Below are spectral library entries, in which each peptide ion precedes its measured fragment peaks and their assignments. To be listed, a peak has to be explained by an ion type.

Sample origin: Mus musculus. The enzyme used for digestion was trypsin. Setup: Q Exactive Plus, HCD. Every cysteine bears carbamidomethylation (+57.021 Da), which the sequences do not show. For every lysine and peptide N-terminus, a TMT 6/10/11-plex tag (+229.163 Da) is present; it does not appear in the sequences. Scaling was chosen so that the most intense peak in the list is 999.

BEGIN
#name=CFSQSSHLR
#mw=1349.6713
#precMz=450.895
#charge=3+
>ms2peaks
101.071; 151 <immonium Q> | 110.071; 403 <immonium H> | 112.087; 31 <immonium R-NH3> | 120.080; 947 <immonium F> | 158.092; 71 <y1-NH3> | 175.118; 500 <y1> | 213.133; 214 <y3(2+)> | 225.097; 125 <int SH>
230.169; 484 <cleaved tag> | 251.149; 71 <int HL> | 256.649; 106 <y4(2+)> | 271.175; 29 <y2-NH3> | 288.201; 207 <y2> | 294.118; 34 <int SSH-H2O> | 300.165; 25 <y5(2+)> | 312.129; 111 <int SSH>
338.180; 28 <int SHL> | 362.203; 245 <a1> | 390.199; 999 <b1> | 408.233; 88 <y3-NH3> | 425.260; 227 <y3> | 509.272; 172 <a2> | 512.292; 264 <y4> | 537.267; 320 <b2>
581.312; 76 <y5-H2O> | 596.302; 64 <a3> | 599.323; 315 <y5> | 606.287; 148 <b3-H2O> | 624.297; 179 <b3> | 710.353; 165 <y6-NH3> | 724.360; 27 <a4> | 727.381; 115 <y6>
752.354; 28 <b4> | 797.384; 32 <y7-NH3>
END
Estimated confidence: almost certain